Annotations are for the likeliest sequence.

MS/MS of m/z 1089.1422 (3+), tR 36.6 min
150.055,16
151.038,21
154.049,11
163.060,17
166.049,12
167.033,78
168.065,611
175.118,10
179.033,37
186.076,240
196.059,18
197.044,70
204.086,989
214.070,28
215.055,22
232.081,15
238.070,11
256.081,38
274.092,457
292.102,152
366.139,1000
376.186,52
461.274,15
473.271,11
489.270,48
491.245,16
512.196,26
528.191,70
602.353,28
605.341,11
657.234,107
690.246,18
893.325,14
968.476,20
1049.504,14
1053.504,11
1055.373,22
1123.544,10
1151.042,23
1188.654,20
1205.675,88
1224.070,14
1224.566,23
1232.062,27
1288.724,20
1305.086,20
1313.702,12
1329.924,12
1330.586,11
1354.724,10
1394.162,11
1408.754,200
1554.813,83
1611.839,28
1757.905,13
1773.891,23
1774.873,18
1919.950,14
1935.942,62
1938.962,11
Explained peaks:
- 491.245: y4
- 376.186: b3 +LDF
- 489.270: b4 +I
- 602.353: b5 +I
- 461.274: a4
- 168.065: ox HexNAc-2H2O
- 186.076: ox HexNAc-H2O
- 204.086: ox HexNAc
- 274.092: ox NeuAc-H2O
- 292.102: ox NeuAc
- 366.139: ox HexHexNAc
- 512.196: ox HexHexNAcFuc
- 528.191: ox Hex2HexNAc
- 657.234: ox HexHexNAcNeuAc
- 968.476: Y4^2
- 1049.504: Y5^2
- 1205.675: Y0
- 1408.754: Y1
- 1554.813: Y1+Fuc
- 1611.839: Y2
- 1757.905: Y2+Fuc
- 1773.891: Y3
- 1935.942: Y4
Leading candidate: LDFIILN[Glycan:HexNAc4Hex5Fuc1NeuAc1]ETK, probability 90%
Mods: an N-glycan of composition HexNAc4Hex5Fuc1NeuAc1 on N7 | Chemical formula: C135H221N17O74 | Monoisotopic mass: 3264.4053 Da | Error: -0.2 ppm | Share of listed intensity explained: 85% | Bond coverage: 4 of 9 | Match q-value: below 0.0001 | Stretches of unproven order: L1-F3, N7-K10

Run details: Enzyme: trypsin. Fragmented by HCD.